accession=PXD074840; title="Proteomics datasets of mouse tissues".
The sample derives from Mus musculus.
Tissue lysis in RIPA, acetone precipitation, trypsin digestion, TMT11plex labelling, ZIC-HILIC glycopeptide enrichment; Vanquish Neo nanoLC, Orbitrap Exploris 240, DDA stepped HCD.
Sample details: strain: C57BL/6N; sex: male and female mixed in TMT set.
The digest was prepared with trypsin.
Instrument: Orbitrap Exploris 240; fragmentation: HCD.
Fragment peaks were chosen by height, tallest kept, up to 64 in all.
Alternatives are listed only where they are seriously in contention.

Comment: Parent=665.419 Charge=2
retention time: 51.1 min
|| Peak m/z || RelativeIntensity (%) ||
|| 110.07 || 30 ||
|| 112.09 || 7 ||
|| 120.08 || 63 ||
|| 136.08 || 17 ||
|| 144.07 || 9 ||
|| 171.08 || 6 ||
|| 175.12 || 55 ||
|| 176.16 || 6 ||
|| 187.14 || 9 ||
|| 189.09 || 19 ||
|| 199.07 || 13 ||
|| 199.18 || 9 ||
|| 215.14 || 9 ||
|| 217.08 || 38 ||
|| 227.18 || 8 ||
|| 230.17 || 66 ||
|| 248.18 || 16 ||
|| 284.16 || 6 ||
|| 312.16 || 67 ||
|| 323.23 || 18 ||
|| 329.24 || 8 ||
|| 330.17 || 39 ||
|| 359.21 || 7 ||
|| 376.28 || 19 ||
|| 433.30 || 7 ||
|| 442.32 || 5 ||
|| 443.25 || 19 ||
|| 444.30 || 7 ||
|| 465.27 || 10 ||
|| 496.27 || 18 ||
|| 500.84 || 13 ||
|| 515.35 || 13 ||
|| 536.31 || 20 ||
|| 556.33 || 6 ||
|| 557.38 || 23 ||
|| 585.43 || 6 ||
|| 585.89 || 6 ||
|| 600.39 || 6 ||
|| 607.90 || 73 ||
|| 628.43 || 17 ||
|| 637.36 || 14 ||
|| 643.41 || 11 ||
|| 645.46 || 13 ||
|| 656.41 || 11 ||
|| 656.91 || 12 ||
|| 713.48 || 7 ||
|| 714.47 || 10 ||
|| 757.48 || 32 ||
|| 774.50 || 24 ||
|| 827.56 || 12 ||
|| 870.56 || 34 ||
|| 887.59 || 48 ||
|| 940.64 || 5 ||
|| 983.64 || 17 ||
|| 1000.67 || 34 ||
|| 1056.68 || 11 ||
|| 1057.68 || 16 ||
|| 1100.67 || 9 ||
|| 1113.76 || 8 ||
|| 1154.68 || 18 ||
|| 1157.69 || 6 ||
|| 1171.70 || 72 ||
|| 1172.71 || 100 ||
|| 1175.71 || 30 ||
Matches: {"ESILLK(tmt)ELR": 0.75}
Assignments: R-NH3 immonium (112.09), y1 (175.12), a2 (189.09), b2-H2O (199.07), b2 (217.08), cleaved tag (230.17), b3-H2O (312.16), b3 (330.17), b4 (443.25), y5++ (444.30), y6++ (500.84), b5 (556.33), y7++ (557.38), internal LK(tmt)E (600.39), parent-H2O++ (656.41), parent-NH3++ (656.91), internal LLK(tmt)E (713.48), y4-NH3 (757.48), y4 (774.50), y5-NH3 (870.56), y5 (887.59), y6-NH3 (983.64), y6 (1000.67), y7 (1113.76)